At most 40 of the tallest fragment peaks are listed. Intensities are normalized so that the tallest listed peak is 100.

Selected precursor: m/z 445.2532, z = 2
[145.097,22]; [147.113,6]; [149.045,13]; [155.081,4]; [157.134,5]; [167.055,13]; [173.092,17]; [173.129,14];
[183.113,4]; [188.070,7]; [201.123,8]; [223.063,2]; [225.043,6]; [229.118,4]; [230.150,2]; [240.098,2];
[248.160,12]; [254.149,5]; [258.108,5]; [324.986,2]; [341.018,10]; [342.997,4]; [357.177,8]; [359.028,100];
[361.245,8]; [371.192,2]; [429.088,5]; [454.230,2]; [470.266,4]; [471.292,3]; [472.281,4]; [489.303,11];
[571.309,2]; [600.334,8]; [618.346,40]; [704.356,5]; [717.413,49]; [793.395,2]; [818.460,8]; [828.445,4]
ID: ATVEQLTK
Assignment confidence: 0.99
Chemical formula: C38H68N10O14
Theoretical neutral mass: 888.4916 Da
Explained intensity: 57%
Bonds covered: 7 of 7
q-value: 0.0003
From protein: Nuclear anchorage protein 1 (anc-1, Q9N4M4)
Species: Caenorhabditis elegans
Precursor neutral mass: 888.492 Da
Assigned peaks:
- y1, 147.113
- y2, 248.160
- y3, 361.245
- y4, 489.303
- y5, 618.346
- y6, 717.413
- y7, 818.460
- b2, 173.092
- y2-H2O, 230.150
- y4-H2O, 471.292
- y4-NH3, 472.281
- y5-H2O, 600.334
- b2-H2O, 155.081
- b3-H2O, 254.149
- a2, 145.097
- internal TV-CO, 173.129
- internal TV-H2O, 183.113
- internal TV, 201.123
- internal VE, 229.118
- internal EQ-H2O, 240.098
- internal EQ, 258.108
- internal VEQ, 357.177
- internal EQL, 371.192

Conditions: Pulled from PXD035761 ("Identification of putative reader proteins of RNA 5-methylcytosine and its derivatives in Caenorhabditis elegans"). The sample was prepared from Caenorhabditis elegans. Conditions of this sample: material: whole worm lysate, RNA bait pulldown; time: gravid adult; medium: NGM plates with E. coli HB101. Enzyme used for proteolysis: trypsin. Analysis was carried out on Q Exactive. Fragment m/z values are singly charged equivalents where a charge could be assigned, and as recorded otherwise.